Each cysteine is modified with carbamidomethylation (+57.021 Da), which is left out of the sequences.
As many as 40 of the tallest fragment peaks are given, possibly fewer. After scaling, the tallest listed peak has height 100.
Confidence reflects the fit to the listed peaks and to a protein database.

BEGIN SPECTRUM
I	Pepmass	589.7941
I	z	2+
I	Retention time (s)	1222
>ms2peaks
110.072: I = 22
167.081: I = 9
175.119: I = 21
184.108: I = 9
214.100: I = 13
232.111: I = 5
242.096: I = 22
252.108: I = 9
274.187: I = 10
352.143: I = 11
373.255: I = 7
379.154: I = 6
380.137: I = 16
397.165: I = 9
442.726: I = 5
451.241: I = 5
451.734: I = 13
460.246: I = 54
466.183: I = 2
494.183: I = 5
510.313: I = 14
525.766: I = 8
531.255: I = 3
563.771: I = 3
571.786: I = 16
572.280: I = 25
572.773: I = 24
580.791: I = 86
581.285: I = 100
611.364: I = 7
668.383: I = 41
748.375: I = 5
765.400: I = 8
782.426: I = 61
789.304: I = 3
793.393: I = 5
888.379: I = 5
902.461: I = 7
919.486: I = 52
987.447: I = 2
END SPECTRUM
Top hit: QMHNGTHVVR, 99%
Modified residues: none
Chemical formula: C48H79N19O14S
Calculated monoisotopic mass: 1177.5775 Da
Precursor mass error: -3.2 ppm
Explained intensity: 82%
Bond coverage: 9 of 9
Protein's organism: Homo sapiens
Observed mass: 1177.574 Da
Residues the ladder does not order: none
Marked peaks:
581.29	parent-17(2+)
580.79	parent-18(2+)
782.43	y7
460.25	y8(2+)
919.49	y8
668.38	y6
242.10	b2-18
110.07	imm. H
175.12	y1
380.14	b3-17
510.31	y4
451.73	y8-17(2+)
274.19	y2
252.11	internal HN
397.17	b3
525.77	y9(2+)
765.40	y7-17
611.36	y5
902.46	y8-17
373.26	y3
379.15	b3-18
494.18	b4-17
232.11	a2
888.38	b8-17
451.24	y8-18(2+)
789.30	b7-17
987.45	b9-17

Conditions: The sample was taken from Homo sapiens. The peptides result from digestion with trypsin. MS2 fragmentation method: HCD.